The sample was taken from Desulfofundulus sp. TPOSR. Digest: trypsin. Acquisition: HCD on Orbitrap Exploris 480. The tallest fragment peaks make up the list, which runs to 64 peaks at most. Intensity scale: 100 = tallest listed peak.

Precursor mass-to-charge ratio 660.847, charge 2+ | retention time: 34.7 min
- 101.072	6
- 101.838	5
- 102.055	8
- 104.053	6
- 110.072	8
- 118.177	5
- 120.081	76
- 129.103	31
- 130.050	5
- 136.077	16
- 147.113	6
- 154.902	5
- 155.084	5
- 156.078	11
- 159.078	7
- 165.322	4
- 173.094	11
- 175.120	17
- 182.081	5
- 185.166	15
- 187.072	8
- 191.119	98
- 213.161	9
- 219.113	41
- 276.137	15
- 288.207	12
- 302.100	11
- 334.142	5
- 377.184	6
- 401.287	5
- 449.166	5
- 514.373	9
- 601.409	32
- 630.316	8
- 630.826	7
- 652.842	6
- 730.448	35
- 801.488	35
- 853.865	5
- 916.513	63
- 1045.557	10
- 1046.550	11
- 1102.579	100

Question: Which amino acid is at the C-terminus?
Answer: It is arginine (R).

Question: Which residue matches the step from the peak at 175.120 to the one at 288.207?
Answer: Between the peaks lies a gap of 113.087, matching leucine or isoleucine (L/I), for which the residue mass is 113.084.

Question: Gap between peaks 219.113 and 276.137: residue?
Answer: Spacing 57.024 -> glycine (G), residue mass 57.021.

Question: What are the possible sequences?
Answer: AFGEDAESLLLR, 99%

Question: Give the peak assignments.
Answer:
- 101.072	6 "?"
- 101.838	5 "?"
- 102.055	8 "Imm-E"
- 104.053	6 "?"
- 110.072	8 "?"
- 118.177	5 "?"
- 120.081	76 "Imm-F"
- 129.103	31 "?"
- 130.050	5 "?"
- 136.077	16 "?"
- 147.113	6 "?"
- 154.902	5 "?"
- 155.084	5 "?"
- 156.078	11 "?"
- 159.078	7 "int(GE-CO)"
- 165.322	4 "?"
- 173.094	11 "?"
- 175.120	17 "y1"
- 182.081	5 "?"
- 185.166	15 "?"
- 187.072	8 "int(GE)"
- 191.119	98 "a2"
- 213.161	9 "?"
- 219.113	41 "b2"
- 276.137	15 "b3"
- 288.207	12 "y2"
- 302.100	11 "int(GED)"
- 334.142	5 "int(FGE)"
- 377.184	6 "?"
- 401.287	5 "y3"
- 449.166	5 "int(FGED)"
- 514.373	9 "y4"
- 601.409	32 "y5"
- 630.316	8 "?"
- 630.826	7 "?"
- 652.842	6 "?"
- 730.448	35 "y6"
- 801.488	35 "y7"
- 853.865	5 "?"
- 916.513	63 "y8"
- 1045.557	10 "y9"
- 1046.550	11 "?"
- 1102.579	100 "y10"

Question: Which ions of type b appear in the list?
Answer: b2 and b3.

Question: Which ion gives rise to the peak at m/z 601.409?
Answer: The peak at m/z 601.409 is the ion y5, which here means the last 5 residues (SLLLR), charge 1+.